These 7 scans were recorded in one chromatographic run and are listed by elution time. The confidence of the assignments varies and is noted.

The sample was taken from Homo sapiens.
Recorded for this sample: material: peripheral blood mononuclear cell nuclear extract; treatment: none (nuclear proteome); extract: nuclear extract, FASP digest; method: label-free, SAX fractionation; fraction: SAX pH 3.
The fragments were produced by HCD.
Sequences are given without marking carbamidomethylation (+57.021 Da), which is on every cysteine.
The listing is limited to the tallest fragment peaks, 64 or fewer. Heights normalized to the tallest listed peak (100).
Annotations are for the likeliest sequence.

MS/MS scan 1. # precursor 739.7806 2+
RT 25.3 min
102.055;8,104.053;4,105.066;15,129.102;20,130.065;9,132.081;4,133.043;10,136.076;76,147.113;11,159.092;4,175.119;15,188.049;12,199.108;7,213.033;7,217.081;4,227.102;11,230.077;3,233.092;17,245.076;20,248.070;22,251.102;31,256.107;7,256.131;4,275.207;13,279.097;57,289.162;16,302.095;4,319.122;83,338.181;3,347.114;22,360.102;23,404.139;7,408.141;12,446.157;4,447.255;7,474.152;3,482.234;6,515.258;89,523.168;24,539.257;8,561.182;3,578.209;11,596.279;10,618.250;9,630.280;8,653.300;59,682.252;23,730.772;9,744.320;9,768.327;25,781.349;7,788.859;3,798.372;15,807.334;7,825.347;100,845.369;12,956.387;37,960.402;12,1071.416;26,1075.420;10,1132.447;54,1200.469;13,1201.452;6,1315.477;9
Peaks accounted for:
ion	m/z
y1+ +R	175.119
y2+ +Y	338.181
y4+ +GS	482.234
y5+ +G	539.257
y6+ +G	596.279
y7+ +G	653.300
y8+ +D	768.327
y9+ +G	825.347
y10+ +M	956.387
y11+ +D	1071.416
y12+ +E	1200.469
y13+ +D	1315.477
b2+ +YD	279.097
b3+ +E	408.141
b4+ +D	523.168
y9-H2O+	807.334
a2+	251.102
prec-H2O++	730.772
internal DE-CO	217.081
internal GDG	230.077
internal DE	245.076
internal DED	360.102
imm(E)	102.055
imm(M)	104.053
imm(Y)	136.076
Peptide: YDEDMGDGGGGSYR
Assignment confidence: 0.99
Calculated mass: 1477.5416 Da
Bonds covered: 12 of 13

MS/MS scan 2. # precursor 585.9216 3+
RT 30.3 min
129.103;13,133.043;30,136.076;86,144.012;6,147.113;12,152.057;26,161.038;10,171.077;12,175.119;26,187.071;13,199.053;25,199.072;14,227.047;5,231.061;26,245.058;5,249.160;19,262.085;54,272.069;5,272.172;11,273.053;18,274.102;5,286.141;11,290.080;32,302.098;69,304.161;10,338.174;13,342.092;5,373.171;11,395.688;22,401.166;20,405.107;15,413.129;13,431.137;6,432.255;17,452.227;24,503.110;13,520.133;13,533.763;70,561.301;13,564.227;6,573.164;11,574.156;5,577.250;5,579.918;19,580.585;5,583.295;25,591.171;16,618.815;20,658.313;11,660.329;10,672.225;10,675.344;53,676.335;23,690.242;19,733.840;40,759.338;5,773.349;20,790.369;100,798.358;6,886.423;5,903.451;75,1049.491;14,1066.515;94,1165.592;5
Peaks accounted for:
ion	m/z
y1+ +R	175.119
y2+ +E	304.161
y3+ +K	432.255
y4+ +E	561.301
y5+ +N	675.344
y5++	338.174
y6+ +D	790.369
y6++	395.688
y7+ +L	903.451
y7++	452.227
y8+ +Y	1066.515
y8++	533.763
y9+ +V	1165.592
y9++	583.295
y10++ +A	618.815
y12++ +DD	733.840
y13++ +E	798.358
b2+ +CE	290.080
b3+ +D	405.107
b4+ +D	520.133
b5+ +A	591.171
b6+ +V	690.242
y5-NH3+	658.313
y7-NH3+	886.423
y8-NH3+	1049.491
b2-H2O+	272.069
b5-H2O+	573.164
b6-H2O+	672.225
a1+	133.043
a2+	262.085
prec-H2O+++	579.918
internal DA	187.071
internal DD	231.061
internal DAV	286.141
internal DDA	302.098
internal DDAV	401.166
internal EDDA	431.137
imm(Y)	136.076
Peptide: CEDDAVYLDNEKER
Assignment confidence: 0.99
Calculated mass: 1754.7417 Da
Bonds covered: 13 of 13

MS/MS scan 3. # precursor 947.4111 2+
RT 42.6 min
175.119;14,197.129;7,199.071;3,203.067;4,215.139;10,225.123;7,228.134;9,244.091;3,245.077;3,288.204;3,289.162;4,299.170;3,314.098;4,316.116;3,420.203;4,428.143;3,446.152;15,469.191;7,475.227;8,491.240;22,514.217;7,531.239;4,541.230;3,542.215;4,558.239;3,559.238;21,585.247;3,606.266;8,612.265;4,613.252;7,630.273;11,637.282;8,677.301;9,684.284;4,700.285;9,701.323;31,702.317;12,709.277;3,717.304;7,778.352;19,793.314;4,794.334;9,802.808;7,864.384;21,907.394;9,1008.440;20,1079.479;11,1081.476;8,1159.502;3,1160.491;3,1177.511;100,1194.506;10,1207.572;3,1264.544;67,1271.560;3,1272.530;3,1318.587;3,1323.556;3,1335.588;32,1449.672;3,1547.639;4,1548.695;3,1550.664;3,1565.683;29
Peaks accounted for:
ion	m/z
y1+ +R	175.119
y2+ +N	289.162
y3+ +M	420.203
y4+ +A	491.240
y5+ +D	606.266
y6+ +A	677.301
y7+ +T	778.352
y8+ +E	907.394
y9+ +T	1008.440
y10+ +A	1079.479
y11+ +D	1194.506
y12+ +E	1323.556
y14+ +EL	1565.683
y10-H2O++	531.239
b14-H2O++	794.334
internal EDA	316.116
Peptide: [Carbamyl]-Q[Deamidated]RELEDATETADAMNR
Assignment confidence: 0.70
Other possibilities: [Carbamyl]-QRELEDATETADAMNR via the M+1 peak, 0.20
Likely also present: DSENLASPSEYPENGER, 2+, precursor 947.41. Ions: b2+ 203.067, b4+ 446.152, y4+ 475.227, b5+ 559.238, b6+ 630.273, y6+ 701.323, b7+ 717.304, y7+ 864.384, y10+ 1177.511, y11+ 1264.544, y12+ 1335.588

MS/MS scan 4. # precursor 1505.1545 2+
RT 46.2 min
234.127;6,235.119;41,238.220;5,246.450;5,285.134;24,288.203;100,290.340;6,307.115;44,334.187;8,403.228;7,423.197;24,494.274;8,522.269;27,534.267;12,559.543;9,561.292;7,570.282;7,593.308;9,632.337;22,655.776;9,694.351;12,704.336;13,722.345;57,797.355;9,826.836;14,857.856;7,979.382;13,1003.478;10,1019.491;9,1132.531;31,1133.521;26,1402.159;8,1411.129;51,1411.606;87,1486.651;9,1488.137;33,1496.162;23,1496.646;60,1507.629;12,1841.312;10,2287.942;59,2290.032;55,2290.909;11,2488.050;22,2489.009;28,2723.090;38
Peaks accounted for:
ion	m/z
y2+ +LR	288.203
y3+ +D	403.228
y5+ +SA	561.292
y6+ +A	632.337
y10+	1003.478
y11+ +E	1132.531
y21+	2287.942
y23+ +AE	2488.050
y26++ +PHV	1411.129
b4+	423.197
b5+ +V	522.269
b6+ +A	593.308
b7+ +E	722.345
b10+ +PAE	1019.491
b11+ +N	1133.521
y14-H2O+	1486.651
b7-H2O+	704.336
a5+	494.274
a7+	694.351
prec-H2O++	1496.162
prec-NH3++	1496.646
internal PH	235.119
internal PHV	334.187
internal PHVAE	534.267
Peptide: STPHVAEPAENEQDEQDENGAEASADLR
Assignment confidence: 0.90
Calculated mass: 3008.2868 Da
Bonds covered: 13 of 27

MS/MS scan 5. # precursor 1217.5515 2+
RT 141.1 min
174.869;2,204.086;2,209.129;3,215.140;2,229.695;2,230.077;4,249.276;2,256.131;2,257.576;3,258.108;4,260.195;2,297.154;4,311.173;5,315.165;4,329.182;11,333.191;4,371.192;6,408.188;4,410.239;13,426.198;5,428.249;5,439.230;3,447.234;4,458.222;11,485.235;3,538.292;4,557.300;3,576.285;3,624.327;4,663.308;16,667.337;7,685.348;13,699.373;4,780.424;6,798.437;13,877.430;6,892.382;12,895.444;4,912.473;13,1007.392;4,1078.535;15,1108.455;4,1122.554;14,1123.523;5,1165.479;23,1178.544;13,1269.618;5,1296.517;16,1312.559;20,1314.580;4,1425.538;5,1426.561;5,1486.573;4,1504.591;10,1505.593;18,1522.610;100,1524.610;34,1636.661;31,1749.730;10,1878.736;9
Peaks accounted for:
ion	m/z
y2+ +WK	333.191
y3+ +N	447.234
y4+ +E	576.285
y5+ +S	663.308
y7+ +ND	892.382
y8+ +D	1007.392
y9+ +T	1108.455
y10+ +G	1165.479
y11+ +M	1296.517
y12+ +E	1425.538
y13+ +P	1522.610
y14+ +N	1636.661
y15+ +L	1749.730
b4+	315.165
b5+ +L	428.249
b7+ +QE	685.348
b8+ +L	798.437
b9+ +N	912.473
b12+ +PEM	1269.618
y13-H2O+	1504.591
y13-NH3+	1505.593
b4-H2O+	297.154
b5-H2O+	410.239
b6-H2O+	538.292
b7-H2O+	667.337
b8-H2O+	780.424
b9-NH3+	895.444
internal DN	230.077
internal QE	258.108
internal SLQ-H2O	311.173
internal SLQ	329.182
internal LQE	371.192
internal SLQE	458.222
internal QELN	485.235
Peptide: AGVSLQELNPEMGTDNDSENWK
Assignment confidence: 0.99
Calculated mass: 2433.0754 Da
Bonds covered: 15 of 21

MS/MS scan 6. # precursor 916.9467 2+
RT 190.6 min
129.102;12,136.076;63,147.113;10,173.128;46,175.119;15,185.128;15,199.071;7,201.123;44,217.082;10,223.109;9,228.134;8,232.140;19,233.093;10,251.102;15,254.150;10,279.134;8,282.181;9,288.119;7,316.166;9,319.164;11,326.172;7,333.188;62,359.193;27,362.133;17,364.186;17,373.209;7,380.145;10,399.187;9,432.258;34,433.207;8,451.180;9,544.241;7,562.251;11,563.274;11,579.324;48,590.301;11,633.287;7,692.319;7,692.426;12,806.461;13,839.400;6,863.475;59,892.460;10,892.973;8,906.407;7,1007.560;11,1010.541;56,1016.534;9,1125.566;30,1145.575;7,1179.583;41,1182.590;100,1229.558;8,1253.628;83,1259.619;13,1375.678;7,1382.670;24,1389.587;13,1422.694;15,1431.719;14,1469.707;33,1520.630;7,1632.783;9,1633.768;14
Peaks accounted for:
ion	m/z
y1+ +R	175.119
y2+ +G	232.140
y3+ +T	333.188
y4+ +V	432.258
y5+ +F	579.324
y8+ +GNI	863.475
y9+ +F	1010.541
y10+ +D	1125.566
y11+ +G	1182.590
y12+ +A	1253.628
y13+ +E	1382.670
y14+ +S	1469.707
b2+ +SI	201.123
b3+ +Y	364.186
b4-H2O+	433.207
b5-H2O+	562.251
b6-H2O+	633.287
a2+	173.128
internal SE-H2O	199.071
internal SE	217.082
internal YS-CO	223.109
internal NI	228.134
internal YS-H2O	233.093
internal YS	251.102
internal SEA	288.119
internal YSE-H2O	362.133
internal YSE	380.145
internal YSEA	451.180
imm(Y)	136.076
Peptide: SIYSEAGDFGNIFVTGR
Assignment confidence: 0.99
Calculated mass: 1831.8741 Da
Bonds covered: 13 of 16

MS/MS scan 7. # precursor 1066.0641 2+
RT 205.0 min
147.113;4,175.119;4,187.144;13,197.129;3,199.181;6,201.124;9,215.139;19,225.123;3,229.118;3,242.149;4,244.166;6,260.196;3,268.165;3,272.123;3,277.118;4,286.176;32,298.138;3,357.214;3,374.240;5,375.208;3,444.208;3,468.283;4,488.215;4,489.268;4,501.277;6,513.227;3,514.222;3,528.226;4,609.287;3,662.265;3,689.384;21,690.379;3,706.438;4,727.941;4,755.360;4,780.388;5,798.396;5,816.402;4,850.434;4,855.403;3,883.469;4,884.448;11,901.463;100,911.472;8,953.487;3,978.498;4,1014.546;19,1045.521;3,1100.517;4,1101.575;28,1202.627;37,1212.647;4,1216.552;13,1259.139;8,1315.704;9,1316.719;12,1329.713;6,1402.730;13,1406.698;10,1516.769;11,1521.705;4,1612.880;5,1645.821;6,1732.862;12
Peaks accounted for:
ion	m/z
y1+ +K	147.113
y2+ +L	260.196
y3+ +N	374.240
y4+ +D	489.268
y6+ +SL	689.384
y8+ +PD	901.463
y9+ +L	1014.546
y10+ +S	1101.575
y11+ +T	1202.627
y12+ +L	1315.704
y13+ +S	1402.730
y14+ +N	1516.769
y15+ +E	1645.821
y16+ +S	1732.862
b2+ +TL	215.139
b3+ +A	286.176
b8+	816.402
y3-NH3+	357.214
y8-NH3+	884.448
b2-H2O+	197.129
b3-H2O+	268.165
b5-H2O+	468.283
b8-H2O+	798.396
b9-H2O+	911.472
b12-H2O+	1212.647
a2+	187.144
internal LS	201.124
internal LD	229.118
internal LSEN	444.208
internal PDSLD	528.226
Peptide: TLALSENSLTSLPDSLDNLK
Assignment confidence: 0.99
Calculated mass: 2130.1056 Da
Bonds covered: 16 of 19